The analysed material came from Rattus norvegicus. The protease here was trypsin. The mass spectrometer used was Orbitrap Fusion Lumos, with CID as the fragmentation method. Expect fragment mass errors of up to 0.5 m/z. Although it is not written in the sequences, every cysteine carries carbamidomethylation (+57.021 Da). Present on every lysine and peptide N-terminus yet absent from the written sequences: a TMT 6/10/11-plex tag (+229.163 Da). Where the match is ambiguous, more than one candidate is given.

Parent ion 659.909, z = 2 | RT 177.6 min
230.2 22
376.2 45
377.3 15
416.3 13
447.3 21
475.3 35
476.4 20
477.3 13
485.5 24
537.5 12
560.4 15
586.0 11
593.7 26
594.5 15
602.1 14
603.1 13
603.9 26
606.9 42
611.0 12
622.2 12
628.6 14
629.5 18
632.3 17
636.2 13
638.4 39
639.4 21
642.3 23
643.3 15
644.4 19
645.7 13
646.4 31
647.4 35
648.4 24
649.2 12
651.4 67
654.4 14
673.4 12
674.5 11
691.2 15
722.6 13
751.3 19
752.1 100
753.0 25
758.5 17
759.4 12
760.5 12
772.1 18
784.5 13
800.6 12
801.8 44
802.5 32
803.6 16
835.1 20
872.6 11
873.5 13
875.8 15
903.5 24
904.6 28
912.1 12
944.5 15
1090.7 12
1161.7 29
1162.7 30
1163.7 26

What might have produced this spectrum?
WTELLAK (prob. 99%)

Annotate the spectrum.
376.2	y1
447.3	y2
560.4	y3
673.4	y4
802.5	y5
903.5	y6
416.3	b1
646.4	b3
872.6	b5
784.5	y5-18
377.3	y1+i
803.6	y5+i